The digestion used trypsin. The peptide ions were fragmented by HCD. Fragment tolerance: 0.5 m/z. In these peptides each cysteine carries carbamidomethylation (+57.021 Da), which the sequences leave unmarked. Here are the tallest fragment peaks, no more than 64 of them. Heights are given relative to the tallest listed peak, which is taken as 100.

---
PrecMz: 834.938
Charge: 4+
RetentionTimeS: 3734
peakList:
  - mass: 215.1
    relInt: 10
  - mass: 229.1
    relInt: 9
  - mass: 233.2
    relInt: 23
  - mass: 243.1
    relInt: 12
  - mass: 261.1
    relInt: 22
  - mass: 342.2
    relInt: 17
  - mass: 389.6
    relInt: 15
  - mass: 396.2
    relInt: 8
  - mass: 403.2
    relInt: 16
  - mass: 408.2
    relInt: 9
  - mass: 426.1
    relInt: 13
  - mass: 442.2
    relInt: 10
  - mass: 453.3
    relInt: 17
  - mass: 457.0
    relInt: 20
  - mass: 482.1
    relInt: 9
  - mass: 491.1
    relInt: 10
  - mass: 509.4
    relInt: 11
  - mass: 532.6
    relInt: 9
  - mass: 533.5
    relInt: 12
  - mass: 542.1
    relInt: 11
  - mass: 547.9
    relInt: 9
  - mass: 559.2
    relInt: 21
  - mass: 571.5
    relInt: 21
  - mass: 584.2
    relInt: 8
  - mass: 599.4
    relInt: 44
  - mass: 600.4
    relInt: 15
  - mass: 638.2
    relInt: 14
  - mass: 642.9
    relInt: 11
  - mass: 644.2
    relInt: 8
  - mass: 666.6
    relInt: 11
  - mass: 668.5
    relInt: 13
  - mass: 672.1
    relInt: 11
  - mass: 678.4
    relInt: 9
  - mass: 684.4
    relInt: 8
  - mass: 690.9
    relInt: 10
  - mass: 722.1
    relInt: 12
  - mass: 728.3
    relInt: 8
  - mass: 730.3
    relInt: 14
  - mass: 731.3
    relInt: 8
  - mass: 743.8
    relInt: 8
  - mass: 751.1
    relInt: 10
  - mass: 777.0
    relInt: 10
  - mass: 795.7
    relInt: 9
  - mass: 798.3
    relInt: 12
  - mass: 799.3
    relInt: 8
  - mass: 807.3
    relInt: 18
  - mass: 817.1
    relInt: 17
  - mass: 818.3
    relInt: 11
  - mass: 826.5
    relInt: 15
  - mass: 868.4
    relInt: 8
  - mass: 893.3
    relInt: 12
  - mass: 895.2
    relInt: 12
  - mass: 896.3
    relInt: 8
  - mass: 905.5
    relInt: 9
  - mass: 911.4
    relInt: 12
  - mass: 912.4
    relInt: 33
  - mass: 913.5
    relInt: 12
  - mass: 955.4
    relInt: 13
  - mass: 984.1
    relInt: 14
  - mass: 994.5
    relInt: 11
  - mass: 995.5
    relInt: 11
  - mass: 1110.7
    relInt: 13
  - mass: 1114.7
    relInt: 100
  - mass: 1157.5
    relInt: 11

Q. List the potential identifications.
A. TLKVELNNPTPYFTELTAFYTYMPINKK
P(correct): 98%

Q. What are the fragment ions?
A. b(2) at 215.1; b(4) at 442.2; b(8)^2 at 457.0; b(5) at 571.5; y(5) at 599.4; y(5) M+1 at 600.4; b(6) at 684.4; y(6) at 730.3; y(6) M+1 at 731.3; y(19)^3 at 777.0; b(7) at 798.3; b(8) at 912.4; b(8) M+1 at 913.5; y(16)^2 at 984.1; y(8) at 994.5; b(10) at 1110.7; y(9) at 1157.5

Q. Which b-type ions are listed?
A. b2, b4, b5, b6, b7, b8 and b10.

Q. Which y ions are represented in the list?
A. y5, y6, y8, y9, y16 and y19.